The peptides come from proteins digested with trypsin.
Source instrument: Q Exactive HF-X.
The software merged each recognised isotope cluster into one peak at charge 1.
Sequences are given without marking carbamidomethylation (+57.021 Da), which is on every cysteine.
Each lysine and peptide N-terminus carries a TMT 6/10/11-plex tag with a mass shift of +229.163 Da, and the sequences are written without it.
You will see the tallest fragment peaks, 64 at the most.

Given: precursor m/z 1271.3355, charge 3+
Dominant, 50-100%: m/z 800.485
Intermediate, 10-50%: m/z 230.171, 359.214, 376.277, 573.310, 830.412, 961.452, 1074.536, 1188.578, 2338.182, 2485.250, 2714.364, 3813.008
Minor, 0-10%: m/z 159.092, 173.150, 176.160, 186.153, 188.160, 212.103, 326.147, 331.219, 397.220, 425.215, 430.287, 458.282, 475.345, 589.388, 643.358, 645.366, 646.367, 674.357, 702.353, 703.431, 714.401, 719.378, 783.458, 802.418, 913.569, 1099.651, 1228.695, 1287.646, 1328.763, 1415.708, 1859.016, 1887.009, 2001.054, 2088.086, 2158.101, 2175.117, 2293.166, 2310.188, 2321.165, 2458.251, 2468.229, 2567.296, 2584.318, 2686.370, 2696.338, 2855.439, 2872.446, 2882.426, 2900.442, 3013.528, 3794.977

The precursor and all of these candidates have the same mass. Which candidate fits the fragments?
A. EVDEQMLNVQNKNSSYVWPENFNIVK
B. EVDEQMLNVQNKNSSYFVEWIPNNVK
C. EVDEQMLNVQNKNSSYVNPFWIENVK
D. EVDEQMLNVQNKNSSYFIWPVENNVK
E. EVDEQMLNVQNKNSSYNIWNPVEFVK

(B)

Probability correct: 0.99
Fragment annotation:
W immonium	159.092
int. PN	212.103
cleaved tag	230.171
int. PNN	326.147
a1	331.219
b1	359.214
y1	376.277
int. PNNV	425.215
a2	430.287
b2	458.282
y2	475.345
b3	573.310
y3	589.388
a4	674.357
b4	702.353
y4	703.431
y5-NH3	783.458
y5	800.485
a5	802.418
b5	830.412
y6	913.569
b6	961.452
b7	1074.536
y7	1099.651
b8	1188.578
y8	1228.695
b9	1287.646
b10	1415.708
a12	1859.016
b12	1887.009
b13	2001.054
b14	2088.086
b15-NH3	2158.101
b15	2175.117
a16	2310.188
b16-NH3	2321.165
b16	2338.182
b17-NH3	2468.229
b17	2485.250
b18-NH3	2567.296
b18	2584.318
b19-NH3	2696.338
b20-NH3	2882.426